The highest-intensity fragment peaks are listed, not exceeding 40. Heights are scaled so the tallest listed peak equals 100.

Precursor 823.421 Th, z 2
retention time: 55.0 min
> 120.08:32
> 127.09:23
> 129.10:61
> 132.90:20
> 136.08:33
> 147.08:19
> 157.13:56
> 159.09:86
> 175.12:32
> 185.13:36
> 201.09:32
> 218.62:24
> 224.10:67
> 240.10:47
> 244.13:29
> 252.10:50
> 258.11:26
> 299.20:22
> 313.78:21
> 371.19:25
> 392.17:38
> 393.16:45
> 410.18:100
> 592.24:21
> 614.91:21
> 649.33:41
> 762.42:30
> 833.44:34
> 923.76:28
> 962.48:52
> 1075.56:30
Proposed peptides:
1. ALEQEIEALQGSTTR (0.99)
Cleavages seen: 7 of 14; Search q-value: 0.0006; From protein: Septin (ALT_6225, A0AAN4TC30); Location: 365-379; Stretches of unproven order: A1-L2, E3-E5, Q10-T14
Peak annotations: a2 = 157.13, y9 = 962.48, y6 = 649.33, b2 = 185.13, y8 = 833.44, y1 = 175.12, y10 = 1075.56, y7 = 762.42, internal LEQ = 371.19

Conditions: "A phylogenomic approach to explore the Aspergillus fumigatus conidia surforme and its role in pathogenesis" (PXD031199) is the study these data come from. Recorded for this sample: material: conidial surface peptides (trypsin shaving); medium: potato dextrose agar. The peptides come from proteins digested with trypsin. Mass spectrometer used: Q Exactive HF.